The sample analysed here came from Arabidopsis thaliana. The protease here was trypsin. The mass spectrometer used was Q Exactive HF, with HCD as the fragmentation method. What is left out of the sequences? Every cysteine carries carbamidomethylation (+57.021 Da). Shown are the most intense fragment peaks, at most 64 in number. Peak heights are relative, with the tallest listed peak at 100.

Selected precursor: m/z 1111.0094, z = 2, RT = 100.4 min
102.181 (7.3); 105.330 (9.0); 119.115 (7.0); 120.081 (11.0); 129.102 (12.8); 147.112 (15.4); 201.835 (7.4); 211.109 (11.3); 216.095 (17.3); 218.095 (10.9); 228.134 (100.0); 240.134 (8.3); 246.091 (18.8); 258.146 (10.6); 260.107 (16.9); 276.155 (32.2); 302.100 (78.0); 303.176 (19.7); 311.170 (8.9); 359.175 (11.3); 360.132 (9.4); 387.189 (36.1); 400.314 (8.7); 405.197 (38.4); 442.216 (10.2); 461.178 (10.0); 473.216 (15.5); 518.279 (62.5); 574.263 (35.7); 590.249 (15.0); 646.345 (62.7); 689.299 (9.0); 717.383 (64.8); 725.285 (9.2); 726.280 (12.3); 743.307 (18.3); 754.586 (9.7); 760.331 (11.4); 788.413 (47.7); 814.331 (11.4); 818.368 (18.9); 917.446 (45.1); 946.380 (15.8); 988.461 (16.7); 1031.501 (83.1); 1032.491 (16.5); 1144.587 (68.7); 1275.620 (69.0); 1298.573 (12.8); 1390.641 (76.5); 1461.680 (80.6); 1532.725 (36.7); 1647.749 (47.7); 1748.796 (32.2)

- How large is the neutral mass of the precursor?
  That works out to 2220.004 Da: (m/z − 1.00728) × 2.

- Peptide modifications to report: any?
  Nope.

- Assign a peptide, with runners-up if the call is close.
  1. LNMNTDAADMLNEAAQLEEK, 99%

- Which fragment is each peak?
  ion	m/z
y1-18	129.102
y1	147.112
b2-17	211.109
internal NT	216.095
internal NM-28	218.095
b2	228.134
internal NM	246.091
y2-18	258.146
y2	276.155
b3	359.175
internal NMN	360.132
y3-18	387.189
y3	405.197
internal NMNT	461.178
b4	473.216
y4	518.279
b5	574.263
y5	646.345
b6	689.299
y6	717.383
b7-17	743.307
b7	760.331
y7	788.413
b8-17	814.331
y8	917.446
b9	946.380
y9	1031.501
y10	1144.587
y11	1275.620
y12	1390.641
y13	1461.680
y14	1532.725
y15	1647.749
y16	1748.796

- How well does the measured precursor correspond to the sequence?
  Taking 1111.0092 as the calculated m/z, the error equals +0.2 ppm.